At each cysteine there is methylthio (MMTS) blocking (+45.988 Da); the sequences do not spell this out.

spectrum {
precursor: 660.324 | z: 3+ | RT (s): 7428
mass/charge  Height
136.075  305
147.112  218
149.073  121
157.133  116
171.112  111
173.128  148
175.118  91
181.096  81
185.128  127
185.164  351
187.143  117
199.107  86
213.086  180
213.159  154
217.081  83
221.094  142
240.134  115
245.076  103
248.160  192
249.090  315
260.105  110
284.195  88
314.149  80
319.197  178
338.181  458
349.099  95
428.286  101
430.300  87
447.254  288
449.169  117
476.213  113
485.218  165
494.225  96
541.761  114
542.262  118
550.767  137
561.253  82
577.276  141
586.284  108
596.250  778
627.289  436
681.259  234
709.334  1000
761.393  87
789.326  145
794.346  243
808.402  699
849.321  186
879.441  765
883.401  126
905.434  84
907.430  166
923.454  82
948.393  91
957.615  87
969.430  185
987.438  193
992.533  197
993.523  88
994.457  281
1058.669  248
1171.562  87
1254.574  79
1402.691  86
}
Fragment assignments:
ion	m/z
y1 +K	147.112
y2 +T	248.160
y3 +A	319.197
y5 +GA	447.254
y6 +C	596.250
y7 +I	709.334
y8 +V	808.402
y9 +A	879.441
y10 +L	992.533
y14	1402.691
b2 +M(ox)T	249.090
b4 +AE	449.169
b9	987.438
b9²⁺	494.225
b10²⁺ +L	550.767
b11 +A	1171.562
b11²⁺	586.284
b9-H2O	969.430
b9-H2O²⁺	485.218
b10-H2O²⁺	541.761
a2	221.094
int(LA-CO)	157.133
int(AV)	171.112
int(PT-H2O)	181.096
int(LA)	185.128
int(VI-CO)	185.164
int(PT)	199.107
int(PD)	213.086
int(VI)	213.159
int(LAV)	284.195
int(CGAA)	349.099
b10-H2O²⁺ iso1	542.262
Leading candidate: M(ox)TAEKPDPTLAVICGAATK
ID confidence: 0.99
Modified residues: oxidation on M1
Elemental formula: C83H143N21O28S3
Theoretical neutral mass: 1977.9574 Da
Share of listed intensity explained: 61%
Bonds covered: 12 of 18
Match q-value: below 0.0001
Precursor neutral mass: 1977.950 Da
Order taken from the database: M1-T2, A3-E4, P6-T9, G15-A16

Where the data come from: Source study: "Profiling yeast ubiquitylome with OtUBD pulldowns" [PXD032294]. Organism: Saccharomyces cerevisiae. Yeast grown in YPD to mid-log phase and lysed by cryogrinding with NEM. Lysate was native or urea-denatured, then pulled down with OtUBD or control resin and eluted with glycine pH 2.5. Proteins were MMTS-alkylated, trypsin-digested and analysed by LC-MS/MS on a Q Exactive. Recorded for this sample: material: whole cell lysate, affinity pulldown eluate; medium: YPD; time: mid-exponential phase. Protein cleavage by trypsin. MS/MS acquired on Q Exactive.